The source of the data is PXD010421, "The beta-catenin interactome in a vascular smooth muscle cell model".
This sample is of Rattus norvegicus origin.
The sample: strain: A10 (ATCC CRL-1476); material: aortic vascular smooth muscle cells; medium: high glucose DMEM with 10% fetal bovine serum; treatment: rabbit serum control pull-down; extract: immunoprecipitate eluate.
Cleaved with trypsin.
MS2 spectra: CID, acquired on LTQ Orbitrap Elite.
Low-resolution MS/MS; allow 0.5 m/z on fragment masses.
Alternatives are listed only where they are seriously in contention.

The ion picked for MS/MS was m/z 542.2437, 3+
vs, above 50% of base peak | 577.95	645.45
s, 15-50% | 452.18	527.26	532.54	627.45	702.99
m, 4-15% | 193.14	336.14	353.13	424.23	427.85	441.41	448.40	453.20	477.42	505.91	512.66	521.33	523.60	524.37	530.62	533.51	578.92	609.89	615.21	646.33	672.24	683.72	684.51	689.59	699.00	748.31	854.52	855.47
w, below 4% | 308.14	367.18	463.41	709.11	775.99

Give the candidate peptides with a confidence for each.
[Carbamidomethyl]-YDSRPGGYGYGYGR - 85%

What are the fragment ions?
193.14: a1; 336.14: b2; 367.18: b6^2+; 452.18: y4; 453.20: y4 13C; 477.42: b8^2+; 505.91: b9^2+; 523.60: y10^2+; 615.21: y5; 645.45: y12^2+; 672.24: y6; 702.99: y13^2+

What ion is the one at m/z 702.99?
The ion y13^2+ accounts for m/z 702.99: the last 13 residues (DSRPGGYGYGYGR), charge 2+.